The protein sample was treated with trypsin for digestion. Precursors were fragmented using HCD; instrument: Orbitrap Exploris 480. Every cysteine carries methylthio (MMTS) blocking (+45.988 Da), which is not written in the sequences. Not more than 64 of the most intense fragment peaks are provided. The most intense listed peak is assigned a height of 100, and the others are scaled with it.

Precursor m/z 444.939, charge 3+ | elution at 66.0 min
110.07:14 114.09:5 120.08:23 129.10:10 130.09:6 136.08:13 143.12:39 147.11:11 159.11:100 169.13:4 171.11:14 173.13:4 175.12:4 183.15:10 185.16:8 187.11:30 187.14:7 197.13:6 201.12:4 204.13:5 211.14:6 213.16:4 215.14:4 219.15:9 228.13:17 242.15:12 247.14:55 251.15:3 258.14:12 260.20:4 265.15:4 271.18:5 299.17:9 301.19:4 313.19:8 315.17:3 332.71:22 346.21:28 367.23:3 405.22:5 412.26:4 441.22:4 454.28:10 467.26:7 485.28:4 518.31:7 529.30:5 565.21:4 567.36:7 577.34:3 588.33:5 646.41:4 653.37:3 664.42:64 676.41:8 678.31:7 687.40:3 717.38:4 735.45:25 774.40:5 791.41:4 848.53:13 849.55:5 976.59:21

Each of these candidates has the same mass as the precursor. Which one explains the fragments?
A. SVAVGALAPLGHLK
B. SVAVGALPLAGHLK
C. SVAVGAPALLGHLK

Answer A: SVAVGALAPLGHLK. Matches (b and y ions) = 12 for A, 9 for B and 10 for C.

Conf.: almost certain, 99%
Explained peaks: 147.11 -> y1 +K, 260.20 -> y2 +L, 454.28 -> y4 +GH, 567.36 -> y5 +L, 664.42 -> y6 +P, 332.71 -> y6^2, 735.45 -> y7 +A, 848.53 -> y8 +L, 976.59 -> y10 +GA, 187.11 -> b2 +SV, 258.14 -> b3 +A, 485.28 -> b6 +VGA, 129.10 -> y1-H2O, 130.09 -> y1-NH3, 467.26 -> b6-H2O, 159.11 -> a2, 143.12 -> VA-CO internal, 171.11 -> VA internal, 183.15 -> PL-CO internal, 211.14 -> PL internal, 228.13 -> AVG internal, 242.15 -> GAL internal, 251.15 -> HL internal, 299.17 -> AVGA internal, 313.19 -> GALA internal, 405.22 -> PLGH internal, 518.31 -> PLGHL internal, 110.07 -> imm(H)